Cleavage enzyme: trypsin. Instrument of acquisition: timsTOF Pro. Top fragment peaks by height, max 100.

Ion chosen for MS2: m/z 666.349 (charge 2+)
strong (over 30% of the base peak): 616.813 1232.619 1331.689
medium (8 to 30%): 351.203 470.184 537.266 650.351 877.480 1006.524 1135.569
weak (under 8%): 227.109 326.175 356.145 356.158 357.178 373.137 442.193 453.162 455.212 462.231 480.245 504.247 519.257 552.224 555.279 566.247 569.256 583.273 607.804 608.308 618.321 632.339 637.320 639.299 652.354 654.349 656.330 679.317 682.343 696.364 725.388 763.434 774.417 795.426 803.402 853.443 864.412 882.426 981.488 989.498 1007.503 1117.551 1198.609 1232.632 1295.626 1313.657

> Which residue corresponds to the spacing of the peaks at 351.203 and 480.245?
Observed 129.042, residue mass 129.043, matched to glutamate (E).

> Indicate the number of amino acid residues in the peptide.
It has 12 residues.

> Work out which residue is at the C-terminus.
K (lysine).

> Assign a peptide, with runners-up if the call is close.
- VPEENILGEFGK (high, 99%)

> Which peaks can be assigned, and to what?
351.203 (y3), 480.245 (y4), 537.266 (y5), 650.351 (y6), 763.434 (y7), 877.480 (y8), 1006.524 (y9), 1135.569 (y10), 1232.619 (y11), 616.813 (y11^2+), 326.175 (b3), 455.212 (b4), 569.256 (b5), 682.343 (b6), 795.426 (b7), 981.488 (b9), 462.231 (y4-18), 519.257 (y5-18), 632.339 (y6-18), 989.498 (y9-17), 1117.551 (y10-18), 607.804 (y11-18^2+), 608.308 (y11-17^2+), 552.224 (b5-17), 654.349 (a6), 1331.689 (prec), 356.145 (int. PEE), 357.178 (int. ENI), 373.137 (int. EEN), 583.273 (int. PEENI)

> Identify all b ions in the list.
b3, b4, b5, b6, b7 and b9.